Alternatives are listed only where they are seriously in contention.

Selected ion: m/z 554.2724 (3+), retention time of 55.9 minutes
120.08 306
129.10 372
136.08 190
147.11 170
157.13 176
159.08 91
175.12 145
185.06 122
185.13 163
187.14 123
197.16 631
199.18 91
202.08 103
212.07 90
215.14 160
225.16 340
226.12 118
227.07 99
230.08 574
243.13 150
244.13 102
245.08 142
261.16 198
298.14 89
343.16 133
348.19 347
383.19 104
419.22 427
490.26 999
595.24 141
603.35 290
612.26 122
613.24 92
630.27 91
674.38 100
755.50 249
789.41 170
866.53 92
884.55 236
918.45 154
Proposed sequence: DNLESAIEDAIAASNK (confidence 99%)
Elemental formula: C68H113N19O29
Error: +0.1 ppm
Backbone bonds with an ion: 12 of 15
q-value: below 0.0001
Protein's organism: Aliivibrio salmonicida
Measured neutral mass: 1659.795 Da
Labelled peaks:
129.10 y1-18
147.11 y1
157.13 int AI-28
159.08 int SA
185.13 int AI
202.08 a2
212.07 b2-18
215.14 int LE-28
227.07 int ED-18
230.08 b2
243.13 int LE
244.13 y2-17
245.08 int ED
261.16 y2
343.16 b3
348.19 y3
419.22 y4
490.26 y5
603.35 y6
612.26 b6-18
613.24 b6-17
630.27 b6
674.38 y7
789.41 y8
918.45 y9

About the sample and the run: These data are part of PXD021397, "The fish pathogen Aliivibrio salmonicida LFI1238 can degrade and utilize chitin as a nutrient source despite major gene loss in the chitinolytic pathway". Derived from Aliivibrio salmonicida LFI1238. Sample details: strain: LFI1238; medium: minimal medium with 1% beta-chitin as sole carbon source; time: mid-exponential phase. The proteins were cleaved with trypsin. Instrument = Q Exactive; fragmentation = HCD.